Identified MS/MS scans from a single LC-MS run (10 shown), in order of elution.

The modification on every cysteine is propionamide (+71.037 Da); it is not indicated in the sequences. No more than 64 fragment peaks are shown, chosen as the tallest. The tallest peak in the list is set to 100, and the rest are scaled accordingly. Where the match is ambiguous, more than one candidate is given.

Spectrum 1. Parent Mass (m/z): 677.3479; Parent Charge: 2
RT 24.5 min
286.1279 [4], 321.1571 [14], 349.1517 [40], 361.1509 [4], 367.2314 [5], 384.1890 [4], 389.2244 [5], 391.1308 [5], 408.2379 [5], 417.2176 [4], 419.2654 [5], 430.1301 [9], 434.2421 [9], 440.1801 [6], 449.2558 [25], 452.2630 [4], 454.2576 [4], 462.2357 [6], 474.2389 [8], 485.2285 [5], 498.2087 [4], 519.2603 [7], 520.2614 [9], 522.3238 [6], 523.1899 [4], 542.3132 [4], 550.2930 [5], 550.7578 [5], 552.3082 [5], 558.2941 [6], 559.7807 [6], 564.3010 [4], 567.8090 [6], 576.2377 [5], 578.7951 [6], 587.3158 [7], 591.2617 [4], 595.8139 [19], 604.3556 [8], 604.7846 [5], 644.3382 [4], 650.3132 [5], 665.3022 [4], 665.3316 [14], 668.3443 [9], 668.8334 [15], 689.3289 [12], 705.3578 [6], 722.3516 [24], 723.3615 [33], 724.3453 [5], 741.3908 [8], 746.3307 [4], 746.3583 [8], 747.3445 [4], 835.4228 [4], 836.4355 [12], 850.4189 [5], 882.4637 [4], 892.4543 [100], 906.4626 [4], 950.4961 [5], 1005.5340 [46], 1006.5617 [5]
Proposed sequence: YGQLGLGTDCKK
Probability: 99%
Other possibilities: none
Mods: only the fixed ones; From protein: Probable E3 ubiquitin-protein ligase HERC4 (HERC4, Q5GLZ8); Protein's organism: Homo sapiens; Residues the ladder does not order: G2-Q3, T8-D9, C10-K12
Fragment assignments:
321.16  a3
349.15  b3
391.13  int TDC
434.24  a4
449.26  y3
462.24  b4
519.26  b5
558.29  y10-H2O^2
595.81  y11^2
665.33  y5
668.34  parent-H2O^2
668.83  parent-NH3^2
722.35  y6
892.45  y8
1005.53  y9

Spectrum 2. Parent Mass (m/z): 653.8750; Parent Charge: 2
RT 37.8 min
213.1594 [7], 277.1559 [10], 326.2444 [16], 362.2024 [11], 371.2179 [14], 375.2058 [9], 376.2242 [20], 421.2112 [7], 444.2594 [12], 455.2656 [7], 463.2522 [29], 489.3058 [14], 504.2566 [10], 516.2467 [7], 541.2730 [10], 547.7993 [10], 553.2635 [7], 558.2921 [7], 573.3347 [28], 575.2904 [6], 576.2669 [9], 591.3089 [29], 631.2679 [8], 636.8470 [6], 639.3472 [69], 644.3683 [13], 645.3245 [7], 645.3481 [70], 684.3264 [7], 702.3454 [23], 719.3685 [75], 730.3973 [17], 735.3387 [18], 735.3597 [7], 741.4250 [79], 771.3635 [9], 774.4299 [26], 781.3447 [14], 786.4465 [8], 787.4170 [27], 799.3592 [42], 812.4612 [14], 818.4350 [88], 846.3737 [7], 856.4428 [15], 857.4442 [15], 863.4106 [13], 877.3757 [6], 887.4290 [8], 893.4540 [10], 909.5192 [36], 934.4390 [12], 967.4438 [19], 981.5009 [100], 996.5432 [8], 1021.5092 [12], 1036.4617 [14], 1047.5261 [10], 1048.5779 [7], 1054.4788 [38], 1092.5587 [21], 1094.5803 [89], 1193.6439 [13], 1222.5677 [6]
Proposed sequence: IVIYVQQTTNK
Probability: 99%
Other possibilities: none
Mods: none; From protein: Rab GTPase-activating protein 1 (RABGAP1, Q9Y3P9); Protein's organism: Homo sapiens; Residues the ladder does not order: T9-K11
Fragment assignments:
213.16  b2
277.16  int IY
326.24  b3
362.20  y3
376.22  int VIY
463.25  y4
489.31  b4
547.80  y9^2
591.31  y5
702.35  y6-NH3
719.37  y6
818.44  y7
981.50  y8
1094.58  y9
1193.64  y10

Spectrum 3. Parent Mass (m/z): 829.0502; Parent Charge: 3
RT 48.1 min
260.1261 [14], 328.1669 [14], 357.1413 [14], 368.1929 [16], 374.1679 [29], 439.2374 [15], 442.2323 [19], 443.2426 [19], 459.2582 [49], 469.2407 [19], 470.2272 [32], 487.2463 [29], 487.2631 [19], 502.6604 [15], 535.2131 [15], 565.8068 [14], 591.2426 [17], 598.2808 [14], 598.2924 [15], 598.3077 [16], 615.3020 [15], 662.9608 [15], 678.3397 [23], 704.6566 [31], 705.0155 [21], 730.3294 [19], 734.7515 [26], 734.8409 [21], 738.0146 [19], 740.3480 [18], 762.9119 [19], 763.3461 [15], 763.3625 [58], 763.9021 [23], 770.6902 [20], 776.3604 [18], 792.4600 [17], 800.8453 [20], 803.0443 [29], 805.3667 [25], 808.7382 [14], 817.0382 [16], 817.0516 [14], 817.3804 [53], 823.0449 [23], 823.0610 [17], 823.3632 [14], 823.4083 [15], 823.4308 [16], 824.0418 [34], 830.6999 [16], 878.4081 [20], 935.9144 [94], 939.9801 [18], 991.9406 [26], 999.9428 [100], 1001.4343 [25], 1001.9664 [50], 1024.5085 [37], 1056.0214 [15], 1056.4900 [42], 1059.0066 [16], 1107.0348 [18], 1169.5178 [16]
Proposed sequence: ASTNIQDTEGNTPLHLACDEER
Probability: 90%
Other possibilities: none
Mods: only the fixed ones; From protein: 26S proteasome non-ATPase regulatory subunit 10 (PSMD10, O75832); Protein's organism: Homo sapiens; Residues the ladder does not order: T8-E9, N11-R22
Fragment assignments:
260.13  b3
357.14  b4-NH3
374.17  b4
459.26  a5
469.24  b5-H2O
470.23  b5-NH3
487.25  b5
598.28  b6-NH3
615.30  b6
730.33  b7
734.84  y12^2
763.36  y13^2
776.36  y20^3
805.37  y21^3
823.04  parent-H2O^3
823.36  parent-NH3^3
878.41  y15^2
935.91  y16^2
999.94  y17^2
1056.49  y18^2

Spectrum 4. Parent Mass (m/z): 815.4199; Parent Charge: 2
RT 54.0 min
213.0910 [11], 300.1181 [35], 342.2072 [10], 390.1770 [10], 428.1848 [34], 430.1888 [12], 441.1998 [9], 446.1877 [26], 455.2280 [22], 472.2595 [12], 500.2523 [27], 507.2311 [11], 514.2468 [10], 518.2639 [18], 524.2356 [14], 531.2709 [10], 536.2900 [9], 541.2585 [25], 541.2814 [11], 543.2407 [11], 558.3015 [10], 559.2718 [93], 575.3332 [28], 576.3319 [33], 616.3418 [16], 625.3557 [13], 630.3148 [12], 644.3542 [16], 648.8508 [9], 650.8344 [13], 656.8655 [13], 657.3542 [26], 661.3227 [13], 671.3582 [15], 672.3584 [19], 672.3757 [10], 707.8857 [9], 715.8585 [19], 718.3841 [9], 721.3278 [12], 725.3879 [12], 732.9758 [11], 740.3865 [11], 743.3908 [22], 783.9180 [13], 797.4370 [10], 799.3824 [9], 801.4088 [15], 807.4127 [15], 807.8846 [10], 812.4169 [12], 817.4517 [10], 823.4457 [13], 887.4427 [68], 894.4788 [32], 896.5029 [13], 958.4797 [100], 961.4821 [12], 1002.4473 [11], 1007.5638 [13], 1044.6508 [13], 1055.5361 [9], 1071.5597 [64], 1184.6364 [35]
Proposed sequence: DTTQLLASEM(ox)VHLR
Probability: 90%
Other possibilities: none
Mods: oxidation on M10; From protein: Calmodulin-regulated spectrin-associated protein 2 (CAMSAP2, Q08AD1); Protein's organism: Homo sapiens; Residues the ladder does not order: D1-T3, S8-E9, M10-R14
Fragment assignments:
300.12  b3-H2O
428.18  b4-H2O
446.19  b4
536.29  y9^2
541.26  b5-H2O
559.27  b5
656.87  y11^2
671.36  y5
672.36  b6
725.39  b7-H2O
743.39  b7
812.42  b8-H2O
823.45  y7-CH4SO
887.44  y7
894.48  y8-CH4SO
958.48  y8
1007.56  y9-CH4SO
1071.56  y9
1184.64  y10

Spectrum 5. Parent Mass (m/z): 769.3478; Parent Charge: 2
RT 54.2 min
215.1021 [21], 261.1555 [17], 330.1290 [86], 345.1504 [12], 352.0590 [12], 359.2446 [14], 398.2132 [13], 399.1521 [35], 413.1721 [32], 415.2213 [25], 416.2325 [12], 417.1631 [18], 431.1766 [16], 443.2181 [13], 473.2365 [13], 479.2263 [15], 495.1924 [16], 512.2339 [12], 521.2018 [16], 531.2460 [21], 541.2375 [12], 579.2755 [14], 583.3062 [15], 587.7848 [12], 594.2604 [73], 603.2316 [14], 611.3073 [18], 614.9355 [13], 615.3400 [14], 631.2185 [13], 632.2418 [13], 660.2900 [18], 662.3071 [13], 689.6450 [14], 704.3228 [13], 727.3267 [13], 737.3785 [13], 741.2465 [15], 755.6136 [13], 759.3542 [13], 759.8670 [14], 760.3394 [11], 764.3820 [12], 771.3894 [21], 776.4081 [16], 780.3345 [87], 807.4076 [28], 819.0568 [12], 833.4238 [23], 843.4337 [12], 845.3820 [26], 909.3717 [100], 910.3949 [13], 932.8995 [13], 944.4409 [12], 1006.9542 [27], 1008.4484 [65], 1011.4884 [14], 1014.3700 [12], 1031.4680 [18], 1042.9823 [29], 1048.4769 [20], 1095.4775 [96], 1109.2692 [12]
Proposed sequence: VDDLSVEWDAM(ox)GGK
Probability: 99%
Other possibilities: none
Mods: oxidation on M11; From protein: Fibronectin type III and SPRY domain-containing protein 1 (FSD1, Q9BTV5); Protein's organism: Homo sapiens; Residues the ladder does not order: V1-D2, A10-M11, G12-K14
Fragment assignments:
215.10  b2
261.16  y3
330.13  b3
415.22  a4
431.18  int DDLS
443.22  b4
479.23  y5
512.23  b5-H2O
594.26  y6
611.31  b6-H2O
662.31  y12^2
760.34  parent-H2O^2
780.33  y7
845.38  y8-CH4SO
909.37  y8
944.44  b8
1008.45  y9
1095.48  y10

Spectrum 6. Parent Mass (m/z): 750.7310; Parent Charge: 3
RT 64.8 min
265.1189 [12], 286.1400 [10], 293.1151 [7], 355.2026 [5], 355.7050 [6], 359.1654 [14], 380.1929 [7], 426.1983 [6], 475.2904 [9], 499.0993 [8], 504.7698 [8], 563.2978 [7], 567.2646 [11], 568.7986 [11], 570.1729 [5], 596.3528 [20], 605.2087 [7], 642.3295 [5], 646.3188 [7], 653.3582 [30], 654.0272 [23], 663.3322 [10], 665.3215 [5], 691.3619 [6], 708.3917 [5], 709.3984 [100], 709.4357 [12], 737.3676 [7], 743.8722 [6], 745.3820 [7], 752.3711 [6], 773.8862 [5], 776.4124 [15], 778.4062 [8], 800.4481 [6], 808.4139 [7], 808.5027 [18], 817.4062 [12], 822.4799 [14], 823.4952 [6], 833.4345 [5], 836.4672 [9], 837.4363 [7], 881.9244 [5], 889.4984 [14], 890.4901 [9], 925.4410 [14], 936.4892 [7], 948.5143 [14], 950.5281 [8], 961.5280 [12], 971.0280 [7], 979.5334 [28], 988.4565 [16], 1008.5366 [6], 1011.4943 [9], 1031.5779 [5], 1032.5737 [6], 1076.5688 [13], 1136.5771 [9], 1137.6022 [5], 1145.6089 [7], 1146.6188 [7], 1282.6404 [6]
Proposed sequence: YEPNFAHGLASLQIPHGATVK
Probability: 90%
Other possibilities: none
Mods: none; From protein: Phagosome assembly factor 1 (PHAF1, Q9BSU1); Protein's organism: Homo sapiens; Residues the ladder does not order: Y1-E2, P3-F5, A6-L12, P15-H16, G17-K21
Fragment assignments:
265.12  a2
293.12  b2
355.20  y7^2
475.29  y5
567.26  int PNFAH
653.36  y19^3
709.40  y7
800.45  y16^2
822.48  y8
950.53  y9
971.03  y19-NH3^2
979.53  y19^2
1282.64  b12-H2O

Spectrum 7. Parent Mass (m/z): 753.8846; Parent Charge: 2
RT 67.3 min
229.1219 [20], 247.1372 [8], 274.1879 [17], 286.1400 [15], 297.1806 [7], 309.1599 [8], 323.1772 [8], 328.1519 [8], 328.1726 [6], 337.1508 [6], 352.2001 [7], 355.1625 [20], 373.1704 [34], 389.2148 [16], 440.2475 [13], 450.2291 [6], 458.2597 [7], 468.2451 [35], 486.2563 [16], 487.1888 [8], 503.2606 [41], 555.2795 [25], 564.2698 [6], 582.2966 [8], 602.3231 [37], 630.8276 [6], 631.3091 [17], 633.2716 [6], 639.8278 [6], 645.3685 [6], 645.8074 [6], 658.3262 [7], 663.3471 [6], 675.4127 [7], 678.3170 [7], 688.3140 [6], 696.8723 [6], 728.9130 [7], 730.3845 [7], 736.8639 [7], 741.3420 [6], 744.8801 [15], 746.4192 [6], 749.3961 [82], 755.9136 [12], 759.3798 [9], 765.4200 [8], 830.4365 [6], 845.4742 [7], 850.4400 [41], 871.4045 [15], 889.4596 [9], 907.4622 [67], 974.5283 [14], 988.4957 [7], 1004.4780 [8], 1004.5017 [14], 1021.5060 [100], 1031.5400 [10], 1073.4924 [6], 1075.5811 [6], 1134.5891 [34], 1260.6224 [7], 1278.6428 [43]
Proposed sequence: DLGSLNGTFVNDVR
Probability: 99%
Other possibilities: none
Mods: none; From protein: Centrosomal protein of 170 kDa (CEP170, Q5SW79); Protein's organism: Homo sapiens; Residues the ladder does not order: D1-L2, V13-R14
Fragment assignments:
229.12  b2
274.19  y2
286.14  b3
355.16  b4-H2O
373.17  b4
389.21  y3
458.26  a5
468.25  b5-H2O
486.26  b5
503.26  y4
582.30  b6-H2O
602.32  y5
630.83  y12-H2O^2
631.31  y12-NH3^2
639.83  y12^2
741.34  b8-NH3
744.88  parent-H2O^2
749.40  y6
850.44  y7
889.46  y8-H2O
907.46  y8
1004.48  y9-NH3
1004.50  b10
1021.51  y9
1134.59  y10
1260.62  y12-H2O
1278.64  y12

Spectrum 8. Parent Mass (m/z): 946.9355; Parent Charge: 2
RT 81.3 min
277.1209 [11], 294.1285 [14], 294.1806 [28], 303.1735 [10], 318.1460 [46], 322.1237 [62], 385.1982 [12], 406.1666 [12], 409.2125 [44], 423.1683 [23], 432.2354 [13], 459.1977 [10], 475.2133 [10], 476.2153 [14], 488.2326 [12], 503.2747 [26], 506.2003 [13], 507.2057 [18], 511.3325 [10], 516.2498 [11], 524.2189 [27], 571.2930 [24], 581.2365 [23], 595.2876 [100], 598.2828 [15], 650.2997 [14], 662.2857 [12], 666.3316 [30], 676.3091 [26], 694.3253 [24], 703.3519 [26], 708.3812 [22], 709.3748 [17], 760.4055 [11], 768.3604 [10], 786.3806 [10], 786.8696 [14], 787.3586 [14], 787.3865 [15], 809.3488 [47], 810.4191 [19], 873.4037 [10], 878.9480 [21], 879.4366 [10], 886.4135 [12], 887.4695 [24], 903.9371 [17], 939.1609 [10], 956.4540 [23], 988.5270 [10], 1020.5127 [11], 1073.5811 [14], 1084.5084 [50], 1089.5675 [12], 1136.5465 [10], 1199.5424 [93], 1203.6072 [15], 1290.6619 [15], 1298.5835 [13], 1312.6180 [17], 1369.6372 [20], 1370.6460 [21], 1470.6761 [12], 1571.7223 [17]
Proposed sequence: FCTTGIDGAM(ox)TIWDFK
Probability: 99%
Other possibilities: none
Mods: oxidation on M10; From protein: Actin-related protein 2/3 complex subunit 1A (ARPC1A, Q92747); Protein's organism: Homo sapiens; Residues the ladder does not order: G8-A9, M10-T11, F15-K16
Fragment assignments:
294.13  a2
294.18  y2
322.12  b2
409.21  y3
423.17  b3
506.20  b4-H2O
524.22  b4
581.24  b5
595.29  y4
666.33  a6
676.31  b6-H2O
694.33  b6
708.38  y5
786.38  y14^2
809.35  b7
873.40  y15^2
956.45  y7
1020.51  y9-CH4SO
1084.51  y9
1199.54  y10
1298.58  b12
1312.62  y11
1369.64  y12
1370.65  y12 M+1
1470.68  y13
1571.72  y14

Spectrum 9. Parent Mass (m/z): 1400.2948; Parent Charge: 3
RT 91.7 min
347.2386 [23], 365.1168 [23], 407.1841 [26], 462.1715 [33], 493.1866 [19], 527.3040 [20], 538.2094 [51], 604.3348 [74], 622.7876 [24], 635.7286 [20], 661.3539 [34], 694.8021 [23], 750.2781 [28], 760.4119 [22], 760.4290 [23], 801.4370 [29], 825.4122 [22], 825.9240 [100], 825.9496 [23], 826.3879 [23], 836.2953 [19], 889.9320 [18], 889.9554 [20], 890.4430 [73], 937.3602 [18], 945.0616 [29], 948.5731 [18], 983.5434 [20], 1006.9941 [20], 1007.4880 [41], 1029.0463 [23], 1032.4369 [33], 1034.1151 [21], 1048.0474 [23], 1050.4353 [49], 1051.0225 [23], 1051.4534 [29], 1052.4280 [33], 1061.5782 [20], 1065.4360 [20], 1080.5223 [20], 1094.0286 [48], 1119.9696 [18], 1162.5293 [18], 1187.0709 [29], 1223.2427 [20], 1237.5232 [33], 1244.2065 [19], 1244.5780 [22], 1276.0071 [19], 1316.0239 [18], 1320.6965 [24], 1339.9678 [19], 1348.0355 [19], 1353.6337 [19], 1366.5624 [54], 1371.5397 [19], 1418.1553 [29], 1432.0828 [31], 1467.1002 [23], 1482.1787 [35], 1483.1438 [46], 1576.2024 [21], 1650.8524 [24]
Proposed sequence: M(ox)ESQQESTLWEMQSDSVSSSFEPTMSATTTVVGEQISK
Probability: 90%
Other possibilities: none
Mods: oxidation on M1; From protein: Ankyrin-2 (ANK2, Q01484); Protein's organism: Homo sapiens; Residues the ladder does not order: M1-S7, E11-S14, S16-V17, S20-F21, P23-M25, S26-T28, T29-V31, E34-K38
Fragment assignments:
604.33  y5
661.35  y6
760.41  y7
825.41  y16^2
836.30  b7
889.96  y17^2
937.36  b8
1006.99  y19^2
1007.49  y19^2 M+1
1032.44  b9-H2O
1050.44  b9
1061.58  y10
1094.03  y21^2
1187.07  y23^2
1244.58  y24^2
1320.70  y13
1482.18  y28^2

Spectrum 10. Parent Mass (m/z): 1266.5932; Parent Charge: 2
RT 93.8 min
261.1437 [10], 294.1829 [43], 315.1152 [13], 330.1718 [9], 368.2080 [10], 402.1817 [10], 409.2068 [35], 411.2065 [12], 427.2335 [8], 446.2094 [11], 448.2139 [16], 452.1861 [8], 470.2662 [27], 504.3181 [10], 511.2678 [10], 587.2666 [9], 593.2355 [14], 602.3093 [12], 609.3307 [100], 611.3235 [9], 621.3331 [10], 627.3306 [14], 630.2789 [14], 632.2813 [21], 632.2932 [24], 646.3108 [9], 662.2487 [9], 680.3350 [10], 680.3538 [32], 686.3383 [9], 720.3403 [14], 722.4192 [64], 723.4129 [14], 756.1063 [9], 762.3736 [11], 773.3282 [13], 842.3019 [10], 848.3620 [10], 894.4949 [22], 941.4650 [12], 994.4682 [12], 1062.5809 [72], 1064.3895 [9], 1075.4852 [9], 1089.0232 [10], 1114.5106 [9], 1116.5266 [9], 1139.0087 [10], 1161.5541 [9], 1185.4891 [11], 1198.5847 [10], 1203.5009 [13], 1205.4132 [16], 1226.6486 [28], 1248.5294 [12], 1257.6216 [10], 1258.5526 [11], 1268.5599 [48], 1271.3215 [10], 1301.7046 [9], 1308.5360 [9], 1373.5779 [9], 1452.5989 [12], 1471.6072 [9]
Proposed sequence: CSAIWSEDGCIYPATIASIDFK
Probability: 90%
Other possibilities: none
Mods: only the fixed ones; From protein: Survival motor neuron protein (SMN1, Q16637); Protein's organism: Homo sapiens; Residues the ladder does not order: C1-I4, S6-E7, D8-Y12, P13-A14, T15-I16, S18-I19, F21-K22
Fragment assignments:
294.18  y2
315.12  b3-H2O
409.21  y3
446.21  b4
609.33  y5
632.28  b5
680.35  y6
848.36  b7
894.49  y8
1062.58  y10
1452.60  b12-H2O

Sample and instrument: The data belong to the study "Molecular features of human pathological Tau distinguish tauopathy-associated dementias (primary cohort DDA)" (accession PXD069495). Species: Homo sapiens. Sample details: material: cerebral cortex; clinical group: chronic traumatic encephalopathy; extract: sarkosyl-insoluble fraction. Proteins were digested with trypsin. For these measurements the instrument was timsTOF Pro.